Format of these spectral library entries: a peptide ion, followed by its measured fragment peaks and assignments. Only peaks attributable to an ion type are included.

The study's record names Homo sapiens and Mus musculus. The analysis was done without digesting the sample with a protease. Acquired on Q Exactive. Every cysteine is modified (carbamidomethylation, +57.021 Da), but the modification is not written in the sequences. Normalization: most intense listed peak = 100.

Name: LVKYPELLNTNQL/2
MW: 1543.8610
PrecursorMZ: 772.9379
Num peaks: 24
136.075 38 immonium Y
185.164 94 a2+
213.159 43 b2+
242.149 89 y2-H2O+
243.134 71 y2-NH3+
260.161 34 y2+
340.186 33 int. PEL
341.253 19 b3+
357.177 98 y3-NH3+
458.200 24 int. NTNQ
470.263 27 int. ELLN
486.310 19 b4-H2O+
504.317 100 b4+
685.356 26 y6-NH3+
730.412 25 b6+
843.499 38 b7+
956.585 42 b8+
1024.520 26 y9-NH3+
1041.554 24 y9+
1070.628 26 b9+
1204.602 39 y10+
1285.706 39 b11+
1332.715 20 y11+
1414.756 21 y12-NH3+
Reliability: high, 99%

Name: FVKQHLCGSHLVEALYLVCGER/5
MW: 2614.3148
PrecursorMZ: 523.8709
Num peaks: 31
110.071 3 immonium H
120.080 2 immonium F
133.042 3 immonium C(cam)
136.075 29 immonium Y
158.092 1 y1-NH3+
175.118 5 y1+
219.148 2 a2+
347.100 1 int. CGE
361.181 9 y3+
504.185 4 y4-NH3+
521.211 39 y4+
620.279 17 y5+
733.361 3 y6+
1166.583 2 a10+
1176.556 1 b10-H2O+
1194.571 9 b10+
1279.670 6 a11+
1307.659 14 b11+
1378.733 4 a12+
1406.727 13 b12+
1507.767 2 a13+
1535.771 41 b13+
1578.807 4 a14+
1588.792 2 b14-H2O+
1606.809 100 b14+
1691.896 9 a15+
1701.869 2 b15-H2O+
1719.890 42 b15+
1854.954 3 a16+
1882.952 15 b16+
1996.042 2 b17+
Reliability: high, 99%

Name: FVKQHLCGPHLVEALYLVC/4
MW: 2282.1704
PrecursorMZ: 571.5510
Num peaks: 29
110.071 2 immonium H
120.081 2 immonium F
133.043 16 immonium C(cam)
136.076 33 immonium Y
161.038 2 y1-H2O+
179.048 47 y1+
219.149 2 a2+
278.117 8 y2+
503.297 2 b4+
753.444 1 b6+
913.472 1 b7+
1176.612 2 a10+
1204.597 10 b10+
1289.691 9 a11+
1299.665 2 b11-H2O+
1317.683 15 b11+
1388.762 4 a12+
1416.753 15 b12+
1545.796 33 b13+
1588.837 7 a14+
1599.816 3 b14-NH3+
1616.831 100 b14+
1701.924 16 a15+
1711.895 4 b15-H2O+
1729.916 85 b15+
1864.984 8 a16+
1875.949 2 b16-NH3+
1892.980 41 b16+
2006.062 8 b17+
Reliability: high, 99%